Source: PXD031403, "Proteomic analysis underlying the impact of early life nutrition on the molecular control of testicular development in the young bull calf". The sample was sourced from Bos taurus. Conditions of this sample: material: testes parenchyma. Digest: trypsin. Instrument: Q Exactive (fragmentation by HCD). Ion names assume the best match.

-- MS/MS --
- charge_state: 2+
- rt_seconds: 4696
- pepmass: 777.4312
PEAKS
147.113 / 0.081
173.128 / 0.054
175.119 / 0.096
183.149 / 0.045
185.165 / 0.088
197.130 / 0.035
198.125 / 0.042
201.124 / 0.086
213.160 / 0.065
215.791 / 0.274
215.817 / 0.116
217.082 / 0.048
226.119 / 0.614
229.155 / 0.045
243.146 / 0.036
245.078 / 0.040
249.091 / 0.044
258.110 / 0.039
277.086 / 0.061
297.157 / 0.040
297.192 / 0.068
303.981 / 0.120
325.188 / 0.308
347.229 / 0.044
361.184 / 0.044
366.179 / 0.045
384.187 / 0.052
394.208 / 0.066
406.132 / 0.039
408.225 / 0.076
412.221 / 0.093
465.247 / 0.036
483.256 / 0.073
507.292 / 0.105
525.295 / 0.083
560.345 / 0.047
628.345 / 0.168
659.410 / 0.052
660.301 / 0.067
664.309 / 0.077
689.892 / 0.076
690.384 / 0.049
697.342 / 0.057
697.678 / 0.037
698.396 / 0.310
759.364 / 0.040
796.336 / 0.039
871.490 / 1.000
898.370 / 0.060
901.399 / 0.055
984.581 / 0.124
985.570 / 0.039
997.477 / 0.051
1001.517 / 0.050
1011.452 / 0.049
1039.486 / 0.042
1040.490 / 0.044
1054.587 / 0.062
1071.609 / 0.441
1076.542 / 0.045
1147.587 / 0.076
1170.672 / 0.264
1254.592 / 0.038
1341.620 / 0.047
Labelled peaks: 147.11 (y1+) | 173.13 (internal-SI-CO) | 198.13 (internal-PQ-CO) | 201.12 (internal-SI) | 226.12 (internal-PQ) | 297.16 (internal-APQ) | 325.19 (internal-PQV) | 347.23 (y3+) | 366.18 (b4-H2O+) | 384.19 (b4+) | 412.22 (internal-PQVS) | 465.25 (b5-H2O+) | 483.26 (b5+) | 560.35 (y5+) | 659.41 (y6+) | 698.40 (y13++) | 871.49 (y8+) | 984.58 (y9+) | 1054.59 (y10-NH3+) | 1071.61 (y10+) | 1170.67 (y11+)
Hits:
1. SAPQVSIPDVNVSLK, 99%
Modified residues: none
Molecular formula: C68H116N18O23
Calculated mass: 1552.8461 Da
Share of listed intensity explained: 58%
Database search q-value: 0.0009
Cleavage: one end was not made by the enzyme
Order not fixed by the main ion series: S1-A2, P3-Q4, P8-D9, N11-V12, S13-L14